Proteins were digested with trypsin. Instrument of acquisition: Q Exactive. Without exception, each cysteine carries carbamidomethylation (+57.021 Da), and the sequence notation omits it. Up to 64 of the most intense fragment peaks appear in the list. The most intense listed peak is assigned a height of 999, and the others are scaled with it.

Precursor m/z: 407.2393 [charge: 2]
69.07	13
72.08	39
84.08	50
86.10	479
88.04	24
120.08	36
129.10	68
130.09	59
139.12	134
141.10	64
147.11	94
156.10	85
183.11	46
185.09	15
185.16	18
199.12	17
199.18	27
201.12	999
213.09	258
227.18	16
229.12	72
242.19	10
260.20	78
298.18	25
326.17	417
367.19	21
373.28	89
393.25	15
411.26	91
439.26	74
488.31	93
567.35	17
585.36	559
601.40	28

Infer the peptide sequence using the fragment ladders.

Charge 2+ and m/z 407.2393 put the neutral mass of the precursor at 812.464 Da.

y ions, from the C-terminus, starting at water plus a proton (19.018):
y1 147.11: +128.09 = K
y2 260.20: +113.09 = L/I
y3 373.28: +113.08 = L/I
y4 488.31: +115.03 = D
y5 585.36: +97.05 = P
Mass difference, last y ion to MH+: 228.11 = a gap that may be D + L/I, or E + V, or M + P (this step gives no order)

b-ion ladder, read starting at the N-terminus, from a single proton (1.007):
b2 229.12: +228.11 = a gap that may be D + L/I, or E + V, or M + P (this step gives no order)
b3 326.17: +97.05 = P

Reading, N- to C-terminus: <gap 228.11>PDLLK (unresolved stretches are given as masses). Each L may be isoleucine.

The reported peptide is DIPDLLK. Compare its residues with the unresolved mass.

228.11 = DI (calculated 228.111)
Peptide mass: 812.464 Da (calculated).

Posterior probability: 0.98
Peak labels:
ion	m/z
K-17 immonium	84.08
L/I immonium	86.10
a1	88.04
y1-18	129.10
y1-17	130.09
y1	147.11
internal PD-28	185.09
internal LL-28	199.18
a2	201.12
internal PD	213.09
internal LL	227.18
b2	229.12
y2-18	242.19
y2	260.20
a3	298.18
b3	326.17
y3	373.28
internal IPDL	439.26
y4	488.31
y5-18	567.35
y5	585.36